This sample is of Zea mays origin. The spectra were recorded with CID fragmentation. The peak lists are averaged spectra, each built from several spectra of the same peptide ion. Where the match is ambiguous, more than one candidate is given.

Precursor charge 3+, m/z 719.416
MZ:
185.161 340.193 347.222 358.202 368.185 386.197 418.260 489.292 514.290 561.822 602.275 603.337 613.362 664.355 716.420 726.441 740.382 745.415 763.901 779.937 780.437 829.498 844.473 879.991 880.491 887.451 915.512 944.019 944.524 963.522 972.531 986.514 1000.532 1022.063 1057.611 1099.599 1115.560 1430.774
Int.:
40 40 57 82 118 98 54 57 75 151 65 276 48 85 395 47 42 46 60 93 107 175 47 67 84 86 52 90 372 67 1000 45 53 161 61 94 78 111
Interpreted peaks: y19²⁺ (972.53), y7 (716.42), y9 (944.52), y6 (603.34), y8 (829.50), y20²⁺ (1022.06), y13 (1430.77), y14²⁺ iso1 (780.44), b11 (1099.60), y14²⁺ (779.94), y18²⁺ (944.02), b13²⁺ (664.36), y16²⁺ iso1 (880.49), y19-H2O²⁺ (963.52), y16²⁺ (879.99), internal-PEFID (602.28), y10 (1057.61), y3 (347.22), y5 (489.29), y4 (418.26), y17²⁺ (915.51), b8 (726.44), a2 (185.16)
Hits:
1. LVGGASLKPEFIDIINAATVK (99%)
Modified residues: none | Formula: C99H166N24O29 | Theoretical neutral mass: 2155.2253 Da | Explained intensity: 77% | Protein match: Triosephosphate isomerase, cytosolic (P12863) | Residues: 231-251 | Residues the ladder does not order: S6-L7, P9-F11, T19-K21